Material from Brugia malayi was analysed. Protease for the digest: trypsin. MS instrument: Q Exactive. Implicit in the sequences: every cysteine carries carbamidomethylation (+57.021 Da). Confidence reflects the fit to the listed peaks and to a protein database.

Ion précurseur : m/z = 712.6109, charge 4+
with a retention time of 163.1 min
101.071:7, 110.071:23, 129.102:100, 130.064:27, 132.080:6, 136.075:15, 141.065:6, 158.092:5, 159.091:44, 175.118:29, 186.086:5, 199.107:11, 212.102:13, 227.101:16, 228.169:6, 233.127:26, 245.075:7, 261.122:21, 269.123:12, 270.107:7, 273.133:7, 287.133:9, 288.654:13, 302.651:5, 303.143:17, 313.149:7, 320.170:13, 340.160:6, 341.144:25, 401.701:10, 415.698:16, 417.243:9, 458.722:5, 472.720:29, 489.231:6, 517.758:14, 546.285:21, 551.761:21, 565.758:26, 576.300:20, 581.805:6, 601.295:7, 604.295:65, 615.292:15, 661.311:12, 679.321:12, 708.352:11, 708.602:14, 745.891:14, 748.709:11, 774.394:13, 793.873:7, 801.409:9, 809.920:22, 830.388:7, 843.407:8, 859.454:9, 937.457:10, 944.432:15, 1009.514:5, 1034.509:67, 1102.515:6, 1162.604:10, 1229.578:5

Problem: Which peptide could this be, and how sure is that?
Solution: YRFHPENWVQGTAVKPYIDELER
Conf.: 0.99

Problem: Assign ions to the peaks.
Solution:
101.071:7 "immonium Q", 110.071:23 "immonium H", 129.102:100 "n/a", 130.064:27 "n/a", 132.080:6 "n/a", 136.075:15 "immonium Y", 141.065:6 "n/a", 158.092:5 "y1-17", 159.091:44 "immonium W", 175.118:29 "y1", 186.086:5 "int(QG)", 199.107:11 "int(PE-28)", 212.102:13 "n/a", 227.101:16 "int(PE)", 228.169:6 "int(VK)", 233.127:26 "int(PY-28)", 245.075:7 "int(DE)", 261.122:21 "int(PY)", 269.123:12 "n/a", 270.107:7 "n/a", 273.133:7 "n/a", 287.133:9 "y2-17", 288.654:13 "n/a", 302.651:5 "b4(2+)", 303.143:17 "b2-17", 313.149:7 "n/a", 320.170:13 "b2", 340.160:6 "n/a", 341.144:25 "int(PEN)", 401.701:10 "n/a", 415.698:16 "b6(2+)", 417.243:9 "y3", 458.722:5 "n/a", 472.720:29 "b7(2+)", 489.231:6 "int(PYID)", 517.758:14 "y8(2+)", 546.285:21 "y4", 551.761:21 "n/a", 565.758:26 "b8(2+)", 576.300:20 "a4", 581.805:6 "y9(2+)", 601.295:7 "n/a", 604.295:65 "b4", 615.292:15 "b9(2+)", 661.311:12 "y5", 679.321:12 "b10(2+)", 708.352:11 "precursor-17(4+)", 708.602:14 "precursor-17(4+)+i", 745.891:14 "y13(2+)", 748.709:11 "y19(3+)", 774.394:13 "y6", 793.873:7 "b13(2+)", 801.409:9 "y14-17(2+)", 809.920:22 "y14(2+)", 830.388:7 "b6", 843.407:8 "b14(2+)", 859.454:9 "y15(2+)", 937.457:10 "y7", 944.432:15 "b7", 1009.514:5 "y17(2+)", 1034.509:67 "y8", 1102.515:6 "n/a", 1162.604:10 "y9", 1229.578:5 "b9"

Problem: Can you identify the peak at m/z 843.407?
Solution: For m/z 843.407, the assignment is b14(2+): the first 14 residues (YRFHPENWVQGTAV), charge 2+.

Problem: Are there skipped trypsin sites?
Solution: Yes; the enzyme missed 1, after R2.